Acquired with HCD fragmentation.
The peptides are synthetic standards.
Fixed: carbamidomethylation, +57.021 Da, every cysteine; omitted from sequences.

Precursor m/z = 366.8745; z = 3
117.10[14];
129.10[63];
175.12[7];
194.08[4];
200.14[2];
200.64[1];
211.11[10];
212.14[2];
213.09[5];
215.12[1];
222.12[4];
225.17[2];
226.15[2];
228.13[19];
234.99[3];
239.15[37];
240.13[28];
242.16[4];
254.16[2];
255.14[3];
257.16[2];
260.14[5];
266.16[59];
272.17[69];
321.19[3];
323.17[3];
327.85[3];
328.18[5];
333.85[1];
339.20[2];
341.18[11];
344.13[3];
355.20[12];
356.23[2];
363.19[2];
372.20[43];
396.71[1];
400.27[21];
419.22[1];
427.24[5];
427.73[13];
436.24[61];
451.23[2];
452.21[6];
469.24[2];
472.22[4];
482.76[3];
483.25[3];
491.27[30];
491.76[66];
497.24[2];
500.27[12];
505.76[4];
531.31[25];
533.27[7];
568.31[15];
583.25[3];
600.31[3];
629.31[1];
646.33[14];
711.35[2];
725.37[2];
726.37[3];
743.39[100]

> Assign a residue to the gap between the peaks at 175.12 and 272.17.
Taking the difference yields 97.05, in agreement with proline (P), residue mass 97.05.

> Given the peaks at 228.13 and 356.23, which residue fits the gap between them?
Gap: 128.10 | Match: lysine (K) | Residue mass: 128.09

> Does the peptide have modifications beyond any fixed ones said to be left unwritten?
No modifications to list.

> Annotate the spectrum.
175.12 [y_1]; 272.17 [y_2]; 400.27 [y_3]; 200.64 [y_3^2+]; 531.31 [y_4]; 266.16 [y_4^2+]; 646.33 [y_5]; 743.39 [y_6]; 372.20 [y_6^2+]; 436.24 [y_7^2+]; 500.27 [y_8^2+]; 333.85 [y_8^3+]; 228.13 [b_2]; 356.23 [b_3]; 568.31 [b_5]; 255.14 [y_2-NH3]; 629.31 [y_5-NH3]; 725.37 [y_6-H2O]; 726.37 [y_6-NH3]; 363.19 [y_6-H2O^2+]; 427.24 [y_7-H2O^2+]; 427.73 [y_7-NH3^2+]; 491.27 [y_8-H2O^2+]; 491.76 [y_8-NH3^2+]; 211.11 [b_2-NH3]; 339.20 [b_3-NH3]; 200.14 [a_2]; 213.09 [int. PD]; 226.15 [int. KP]; 257.16 [int. QK]; 260.14 [int. MK]; 341.18 [int. KPD]; 344.13 [int. PDM]; 469.24 [int. QKPD]; 472.22 [int. KPDM]

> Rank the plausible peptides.
VQKPDMKPR
Estimated probability: 99%
Lower-ranked matches: none in contention